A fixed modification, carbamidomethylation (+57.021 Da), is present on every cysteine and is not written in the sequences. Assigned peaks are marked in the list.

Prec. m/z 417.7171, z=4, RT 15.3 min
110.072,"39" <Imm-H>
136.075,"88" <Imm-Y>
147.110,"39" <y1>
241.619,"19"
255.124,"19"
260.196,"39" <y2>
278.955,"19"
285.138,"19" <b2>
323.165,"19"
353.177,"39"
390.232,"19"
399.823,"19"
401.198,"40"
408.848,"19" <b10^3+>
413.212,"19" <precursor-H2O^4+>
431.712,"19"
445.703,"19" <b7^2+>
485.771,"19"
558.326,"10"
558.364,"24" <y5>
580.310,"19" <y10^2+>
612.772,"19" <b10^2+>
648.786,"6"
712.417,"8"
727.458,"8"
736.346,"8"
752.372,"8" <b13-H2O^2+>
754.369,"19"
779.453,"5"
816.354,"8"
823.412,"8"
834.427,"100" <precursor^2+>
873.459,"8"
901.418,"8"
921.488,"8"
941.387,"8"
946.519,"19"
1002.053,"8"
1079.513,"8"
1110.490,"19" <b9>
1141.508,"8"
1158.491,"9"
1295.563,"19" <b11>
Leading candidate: HFSHLMHYGNALIK (0.99)
Chemical formula: C77H114N22O18S
Calculated mass: 1666.8402 Da
Error: -0.6 ppm
Matched intensity: 55%
Backbone bonds with an ion: 8 of 13
Measured neutral mass: 1666.839 Da
Order taken from the database: H1-F2, S3-H4, L5-H7, Y8-G9

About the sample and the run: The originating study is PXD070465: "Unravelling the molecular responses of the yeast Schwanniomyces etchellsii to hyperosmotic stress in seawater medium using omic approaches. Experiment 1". Conditions of this sample: organism: Schwanniomyces etchellsii; strain: CECT 11406; material: yeast cells. The proteins had been digested by trypsin. The experiment used TripleTOF 6600+ as its mass spectrometer.